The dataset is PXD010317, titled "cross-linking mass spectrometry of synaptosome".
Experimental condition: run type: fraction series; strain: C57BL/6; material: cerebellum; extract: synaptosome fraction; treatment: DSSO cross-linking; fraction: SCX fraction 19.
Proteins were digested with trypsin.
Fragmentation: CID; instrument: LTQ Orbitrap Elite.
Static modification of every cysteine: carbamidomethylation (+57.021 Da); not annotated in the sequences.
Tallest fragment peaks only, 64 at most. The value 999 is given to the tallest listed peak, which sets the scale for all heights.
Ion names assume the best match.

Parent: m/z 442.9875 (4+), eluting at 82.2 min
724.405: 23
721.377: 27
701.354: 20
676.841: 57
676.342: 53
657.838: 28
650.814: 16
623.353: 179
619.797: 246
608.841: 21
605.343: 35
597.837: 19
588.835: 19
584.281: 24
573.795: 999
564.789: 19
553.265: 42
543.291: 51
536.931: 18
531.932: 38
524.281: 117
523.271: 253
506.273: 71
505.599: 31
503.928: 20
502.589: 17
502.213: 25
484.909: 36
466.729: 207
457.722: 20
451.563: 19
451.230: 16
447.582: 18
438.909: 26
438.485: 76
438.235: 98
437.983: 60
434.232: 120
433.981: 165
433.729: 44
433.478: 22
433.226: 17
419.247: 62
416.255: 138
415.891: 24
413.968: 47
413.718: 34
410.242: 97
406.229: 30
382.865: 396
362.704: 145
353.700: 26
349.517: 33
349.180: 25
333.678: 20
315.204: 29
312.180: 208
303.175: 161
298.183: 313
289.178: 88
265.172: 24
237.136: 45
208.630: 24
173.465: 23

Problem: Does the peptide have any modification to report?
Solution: Yes. Reportable: deamidation on N12.

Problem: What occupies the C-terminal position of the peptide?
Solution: K, lysine.

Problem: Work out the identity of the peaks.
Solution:
y4: 438.235
y5: 553.265
y6^2: 333.678
y8^2: 466.729
y9^2: 523.271
y9^3: 349.180
y10^2: 573.795
y10^3: 382.865
y11^3: 415.891
b2: 237.136
b5: 524.281
b6: 623.353
b6^2: 312.180
b7: 724.405
b7^2: 362.704
b8^2: 419.247
b11^2: 608.841
b11^3: 406.229
y8-18^2: 457.722
y10-18^2: 564.789
y13-18^2: 701.354
b5-18: 506.273
b6-18: 605.343
b6-18^2: 303.175
b7-18^2: 353.700
b8-18^2: 410.242
b10-18^2: 543.291
b12-17^2: 657.838
b14-18^2: 721.377
prec-18^4: 438.485

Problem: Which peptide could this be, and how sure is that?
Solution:
1. VHISSVTLEHLN[Deamidated]GAYK - high, 98%

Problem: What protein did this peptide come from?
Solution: Adenylate cyclase type 2 (Adcy2, Q80TL1), residues 424 to 439.

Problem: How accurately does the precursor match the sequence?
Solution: Against the calculated m/z of 442.9862, the error is +3.0 ppm.

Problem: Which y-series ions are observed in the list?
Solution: y4, y5, y6, y8, y9, y10 and y11.